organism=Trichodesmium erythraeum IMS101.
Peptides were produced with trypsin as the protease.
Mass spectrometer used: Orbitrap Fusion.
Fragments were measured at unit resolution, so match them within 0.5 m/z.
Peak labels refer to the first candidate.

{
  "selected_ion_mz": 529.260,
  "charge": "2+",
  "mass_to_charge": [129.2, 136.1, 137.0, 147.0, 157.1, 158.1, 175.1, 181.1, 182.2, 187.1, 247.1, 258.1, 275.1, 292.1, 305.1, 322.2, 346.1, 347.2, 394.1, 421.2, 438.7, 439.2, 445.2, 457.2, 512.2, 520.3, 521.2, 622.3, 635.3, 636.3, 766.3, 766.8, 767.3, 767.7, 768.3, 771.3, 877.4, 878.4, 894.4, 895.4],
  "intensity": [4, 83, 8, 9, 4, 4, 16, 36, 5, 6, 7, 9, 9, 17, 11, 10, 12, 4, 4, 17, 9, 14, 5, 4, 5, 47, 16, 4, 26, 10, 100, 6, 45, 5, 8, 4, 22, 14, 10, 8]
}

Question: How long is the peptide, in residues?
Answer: Peptide length = 8 residues.

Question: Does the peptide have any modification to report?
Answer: None.

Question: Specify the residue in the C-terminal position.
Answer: R = arginine.

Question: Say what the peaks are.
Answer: 175.1 y1 +R | 322.2 y2 +F | 421.2 y3 +V | 635.3 y5 +DV | 766.3 y6 +M | 894.4 y7 +Q | 292.1 b2 +YQ | 157.1 y1-H2O | 158.1 y1-NH3 | 305.1 y2-NH3 | 877.4 y7-NH3 | 438.7 y7-H2O++ | 275.1 b2-NH3 | 636.3 y5 isotope | 878.4 y7-NH3 isotope

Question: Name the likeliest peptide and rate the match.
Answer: YQMDVVFR
P(correct): 99%
Other contenders: nothing close

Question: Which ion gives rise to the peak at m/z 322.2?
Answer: The signal at m/z 322.2 corresponds to y2, namely the last 2 residues (FR), charge 1+.

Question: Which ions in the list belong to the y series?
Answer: y1, y2, y3, y5, y6 and y7.

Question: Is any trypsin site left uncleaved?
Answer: Zero.